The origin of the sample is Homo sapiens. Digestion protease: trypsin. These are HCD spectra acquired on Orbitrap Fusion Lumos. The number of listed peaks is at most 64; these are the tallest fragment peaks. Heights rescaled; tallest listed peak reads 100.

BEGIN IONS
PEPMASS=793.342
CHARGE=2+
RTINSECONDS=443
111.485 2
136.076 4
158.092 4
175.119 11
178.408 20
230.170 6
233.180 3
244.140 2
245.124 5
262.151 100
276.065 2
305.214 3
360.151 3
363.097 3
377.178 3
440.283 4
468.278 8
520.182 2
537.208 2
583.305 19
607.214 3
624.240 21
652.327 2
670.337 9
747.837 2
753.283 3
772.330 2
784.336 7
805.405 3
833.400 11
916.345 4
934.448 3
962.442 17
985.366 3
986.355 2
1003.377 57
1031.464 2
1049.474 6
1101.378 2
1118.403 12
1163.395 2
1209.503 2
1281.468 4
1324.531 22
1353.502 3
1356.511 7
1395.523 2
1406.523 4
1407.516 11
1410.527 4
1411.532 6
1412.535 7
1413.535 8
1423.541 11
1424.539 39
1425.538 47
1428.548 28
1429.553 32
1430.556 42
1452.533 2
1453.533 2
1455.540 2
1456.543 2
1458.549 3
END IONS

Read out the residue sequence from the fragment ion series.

Precursor m/z = 793.342, charge = 2+, neutral mass = 1584.669 Da.

y ions in order from the C-terminus, measured from water plus a proton (19.018):
y1 175.119: +156.101 = R
y2 262.151: +87.032 = S
y3 377.178: +115.027 = D
y4 537.208: +160.030 = C(+57.02)
y5 624.240: +87.032 = S
y6 753.283: +129.043 = E
y7 916.345: +163.062 = Y
y8 1003.377: +87.032 = S
y9 1118.403: +115.026 = D
Mass difference, last y ion to MH+: 467.27 = Y with the terminal +304.21

Series: b; read from: N-terminus; start: a proton (1.007):
b1 468.278: +467.271 = Y with the terminal +304.21
b2 583.305: +115.027 = D
b3 670.337: +87.032 = S
b4 833.400: +163.063 = Y
b5 962.442: +129.042 = E
b6 1049.474: +87.032 = S
b7 1209.503: +160.029 = C(+57.02)
b8 1324.531: +115.028 = D
End of the b ladder to MH+ - H2O: 243.14 = maybe R + S; order not shown

Match = [+304.2071]-YDSYESC[+57.0215]DSR, mass (calc.) = 1584.669 Da.

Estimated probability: 0.99
Assignments:
136.076 → Imm-Y
158.092 → y1-NH3
175.119 → y1
244.140 → y2-H2O
245.124 → y2-NH3
262.151 → y2
276.065 → int C[+57.0215]D
305.214 → intact tag
360.151 → y3-NH3
363.097 → int SC[+57.0215]D
377.178 → y3
440.283 → a1
468.278 → b1
520.182 → y4-NH3
537.208 → y4
583.305 → b2
607.214 → y5-NH3
624.240 → y5
652.327 → b3-H2O
670.337 → b3
753.283 → y6
784.336 → prec-H2O 2+
805.405 → a4
833.400 → b4
916.345 → y7
934.448 → a5
962.442 → b5
985.366 → y8-H2O
986.355 → y8-NH3
1003.377 → y8
1031.464 → b6-H2O
1049.474 → b6
1101.378 → y9-NH3
1118.403 → y9
1209.503 → b7
1324.531 → b8